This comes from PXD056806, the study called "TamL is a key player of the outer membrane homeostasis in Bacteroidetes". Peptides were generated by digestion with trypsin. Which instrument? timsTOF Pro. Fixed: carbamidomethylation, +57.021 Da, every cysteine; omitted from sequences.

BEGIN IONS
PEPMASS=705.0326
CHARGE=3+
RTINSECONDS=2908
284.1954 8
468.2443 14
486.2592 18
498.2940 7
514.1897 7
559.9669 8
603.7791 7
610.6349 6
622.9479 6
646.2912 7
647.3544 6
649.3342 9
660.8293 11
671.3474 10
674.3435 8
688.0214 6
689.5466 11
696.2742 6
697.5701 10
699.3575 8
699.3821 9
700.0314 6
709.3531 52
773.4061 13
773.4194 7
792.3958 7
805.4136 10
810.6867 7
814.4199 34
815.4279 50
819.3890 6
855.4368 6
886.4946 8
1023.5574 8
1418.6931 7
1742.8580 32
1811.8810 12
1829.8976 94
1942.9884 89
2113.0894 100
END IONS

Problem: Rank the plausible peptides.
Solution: GLLSDPIPHCHIVSTTTHK
Assignment confidence: 99%

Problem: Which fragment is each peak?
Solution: b3 (284.1954); b5-H2O (468.2443); b5 (486.2592); y16³⁺ (610.6349); y11²⁺ (660.8293); y6 (674.3435); parent-NH3³⁺ (699.3575); y12²⁺ (709.3531); y7 (773.4194); b15-H2O²⁺ (805.4136); b15²⁺ (814.4199); y8 (886.4946); y9 (1023.5574); y15 (1742.8580); b17-H2O (1811.8810); b17 (1829.8976); y17 (1942.9884); parent (2113.0894)